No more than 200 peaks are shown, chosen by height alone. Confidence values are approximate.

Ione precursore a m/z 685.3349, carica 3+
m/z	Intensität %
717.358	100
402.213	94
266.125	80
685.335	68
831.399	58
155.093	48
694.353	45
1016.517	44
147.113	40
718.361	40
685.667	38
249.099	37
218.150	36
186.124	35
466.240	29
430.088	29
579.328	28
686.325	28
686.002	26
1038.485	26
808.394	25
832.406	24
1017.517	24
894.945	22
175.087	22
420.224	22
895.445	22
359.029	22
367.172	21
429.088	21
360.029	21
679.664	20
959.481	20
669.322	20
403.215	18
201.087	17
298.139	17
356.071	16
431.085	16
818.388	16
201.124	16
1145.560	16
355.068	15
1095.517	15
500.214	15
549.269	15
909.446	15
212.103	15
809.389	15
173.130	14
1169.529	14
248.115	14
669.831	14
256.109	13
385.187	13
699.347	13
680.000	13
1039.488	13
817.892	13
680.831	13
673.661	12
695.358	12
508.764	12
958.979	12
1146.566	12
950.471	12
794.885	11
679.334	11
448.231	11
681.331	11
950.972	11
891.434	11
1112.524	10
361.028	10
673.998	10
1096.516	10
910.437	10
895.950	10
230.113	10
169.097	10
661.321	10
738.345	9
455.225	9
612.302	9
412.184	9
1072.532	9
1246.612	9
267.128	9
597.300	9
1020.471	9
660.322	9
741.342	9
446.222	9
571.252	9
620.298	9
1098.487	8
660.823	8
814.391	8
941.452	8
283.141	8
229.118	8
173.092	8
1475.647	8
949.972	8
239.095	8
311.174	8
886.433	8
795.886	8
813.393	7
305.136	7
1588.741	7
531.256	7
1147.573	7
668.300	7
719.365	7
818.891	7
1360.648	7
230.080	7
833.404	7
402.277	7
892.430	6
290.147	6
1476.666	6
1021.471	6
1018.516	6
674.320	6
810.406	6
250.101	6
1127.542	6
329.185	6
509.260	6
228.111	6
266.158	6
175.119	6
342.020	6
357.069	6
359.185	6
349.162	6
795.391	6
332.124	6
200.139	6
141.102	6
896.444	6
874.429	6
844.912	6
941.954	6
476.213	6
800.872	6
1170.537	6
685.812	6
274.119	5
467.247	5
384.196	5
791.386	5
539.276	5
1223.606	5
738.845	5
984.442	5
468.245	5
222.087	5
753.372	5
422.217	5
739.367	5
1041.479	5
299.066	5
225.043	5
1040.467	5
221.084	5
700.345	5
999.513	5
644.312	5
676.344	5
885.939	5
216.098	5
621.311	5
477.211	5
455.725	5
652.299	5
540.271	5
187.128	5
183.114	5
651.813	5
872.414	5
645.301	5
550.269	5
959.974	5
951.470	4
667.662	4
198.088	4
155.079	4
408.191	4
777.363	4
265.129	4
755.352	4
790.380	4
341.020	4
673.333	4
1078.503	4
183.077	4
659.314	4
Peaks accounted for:
y1+ +K	147.113
y2+ +A	218.150
y3+ +W[Oxidation]	420.224
y4+ +E	549.269
y5+ +A	620.298
y6+ +P	717.358
y6++	359.185
y7+ +N	831.399
y9+ +GK	1016.517
y9++	508.764
y10+ +E	1145.560
y11+ +T	1246.612
y12+ +N	1360.648
y12++	680.831
y13++ +D	738.345
y14+ +L	1588.741
y14++	794.885
y16++ +TV	894.945
y17++ +Q	958.979
b2+ +HQ	266.125
b3+ +T	367.172
b4+ +V	466.240
b5+ +L	579.328
b6+ +D	694.353
b7+ +N	808.394
b8+ +T	909.446
b8++	455.225
b9+ +E	1038.485
b10+ +G	1095.517
b11+ +K	1223.606
b11++	612.302
b12++ +N	669.322
b14++ +PA	753.372
b15++ +E	817.892
y2-H2O+	200.139
y2-NH3+	201.124
y3-H2O+	402.213
y4-H2O+	531.256
y6-H2O+	699.347
y7-H2O+	813.393
y10-H2O+	1127.542
y16-H2O++	885.939
y16-NH3++	886.433
y17-H2O++	949.972
y17-NH3++	950.471
b2-H2O+	248.115
b2-NH3+	249.099
b3-H2O+	349.162
b3-H2O++	175.087
b4-H2O+	448.231
b6-H2O+	676.344
b7-H2O+	790.380
b8-H2O+	891.434
b8-H2O++	446.222
b9-H2O+	1020.471
b12-H2O++	660.322
p-H2O+++	679.334
p-NH3+++	679.664
p+++	685.335
int. PA-CO	141.102
int. PA	169.097
int. AE-CO	173.092
int. AE-H2O	183.077
int. GK	186.124
int. NT-H2O	198.088
int. AE	201.087
int. NP	212.103
int. NT	216.098
int. LD	229.118
int. QT	230.113
int. W[Oxidation]A	274.119
int. NPA	283.141
int. PAE	298.139
int. QTV-H2O	311.174
int. QTV	329.185
int. EW[Oxidation]	332.124
int. NPAE	412.184
int. PAEW[Oxidation]	500.214
int. PAEW[Oxidation]A	571.252
int. GK isotope	187.128
b2-NH3+ isotope	250.101
b2+ isotope	267.128
y3-H2O+ isotope	403.215
b8++ isotope	455.725
b4+ isotope	467.247
y4+ isotope	550.269
b12-H2O++ isotope	660.823
b12-H2O++ 2nd isotope	661.321
p-NH3+++ isotope	680.000
y12++ isotope	681.331
p+++ isotope	685.667
p+++ 2nd isotope	686.002
b6+ isotope	695.358
y6-H2O+ isotope	700.345
y6+ isotope	718.361
y6+ 2nd isotope	719.365
y13++ isotope	738.845
y14++ isotope	795.391
y14++ 2nd isotope	795.886
b15++ isotope	818.388
b15++ 2nd isotope	818.891
y7+ isotope	832.406
y7+ 2nd isotope	833.404
b8-H2O+ isotope	892.430
y16++ isotope	895.445
y16++ 2nd isotope	895.950
y16++ 3rd isotope	896.444
y17-NH3++ isotope	950.972
y17-NH3++ 2nd isotope	951.470
y17++ isotope	959.481
y9+ isotope	1017.517
y9+ 2nd isotope	1018.516
b9-H2O+ isotope	1021.471
b9+ isotope	1039.488
b10+ isotope	1096.516
y10+ isotope	1146.566
y10+ 2nd isotope	1147.573
Shortlist:
#1 HQTVLDNTEGKNPAEW[Oxidation]AK: 90%
Modifications: oxidation on W16
Formula: C88H136N26O31
Calculated mass: 2052.9865 Da
Explained intensity: 72%
Measured neutral mass: 2052.983 Da
Stretches of unproven order: none

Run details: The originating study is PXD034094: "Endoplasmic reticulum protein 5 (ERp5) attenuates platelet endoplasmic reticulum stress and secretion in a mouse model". The sample comes from Mus musculus. Recorded for this sample: genotype: wild type; material: platelet releasate; treatment: thrombin 0.5 U/ml; time: 5 min; sex: male. The peptides come from proteins digested with trypsin. Instrument: Q Exactive HF, HCD.